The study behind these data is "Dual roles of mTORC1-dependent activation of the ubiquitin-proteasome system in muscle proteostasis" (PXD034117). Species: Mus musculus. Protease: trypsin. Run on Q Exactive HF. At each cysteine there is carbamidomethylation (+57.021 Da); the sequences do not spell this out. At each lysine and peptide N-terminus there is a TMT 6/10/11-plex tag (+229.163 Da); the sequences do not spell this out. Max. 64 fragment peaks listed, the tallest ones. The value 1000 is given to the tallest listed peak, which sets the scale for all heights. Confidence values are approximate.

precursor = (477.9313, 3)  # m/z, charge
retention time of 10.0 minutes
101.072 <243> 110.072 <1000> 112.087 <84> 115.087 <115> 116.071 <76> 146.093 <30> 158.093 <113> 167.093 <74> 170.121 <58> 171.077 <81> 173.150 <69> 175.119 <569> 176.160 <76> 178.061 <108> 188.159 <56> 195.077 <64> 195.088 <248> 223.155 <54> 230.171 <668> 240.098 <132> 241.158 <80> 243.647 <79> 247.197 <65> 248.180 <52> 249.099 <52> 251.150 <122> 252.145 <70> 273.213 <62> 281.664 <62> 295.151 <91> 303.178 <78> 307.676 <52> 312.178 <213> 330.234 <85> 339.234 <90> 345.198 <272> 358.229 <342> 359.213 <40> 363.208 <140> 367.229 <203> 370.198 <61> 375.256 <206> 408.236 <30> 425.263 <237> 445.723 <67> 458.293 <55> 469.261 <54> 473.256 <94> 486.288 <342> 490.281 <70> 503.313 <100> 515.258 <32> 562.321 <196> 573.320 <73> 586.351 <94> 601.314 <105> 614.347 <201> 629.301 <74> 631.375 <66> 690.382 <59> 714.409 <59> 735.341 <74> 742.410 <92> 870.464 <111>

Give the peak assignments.
  175.119 y1 +R
  312.178 y2 +H
  425.263 y3 +L
  562.321 y4 +H
  281.664 y4(2+)
  690.382 y5 +Q
  358.229 b1 +Q
  486.288 b2 +Q
  614.347 b3 +Q
  742.410 b4 +Q
  870.464 b5 +Q
  158.093 y1-17
  295.151 y2-17
  408.236 y3-17
  469.261 b2-17
  330.234 a1
  458.293 a2
  586.351 a3
  714.409 a4
  223.155 int HL-28
  251.150 int HL
  101.072 imm Q
  110.072 imm H
  112.087 imm R-17
  230.171 whole tag

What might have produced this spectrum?
* QQQQQHLHR	secure, 99%

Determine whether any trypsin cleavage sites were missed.
No missed sites.

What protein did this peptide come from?
Constitutive coactivator of PPAR-gamma-like protein 2 (Fam120c, Q8C3F2), residues 33 to 41.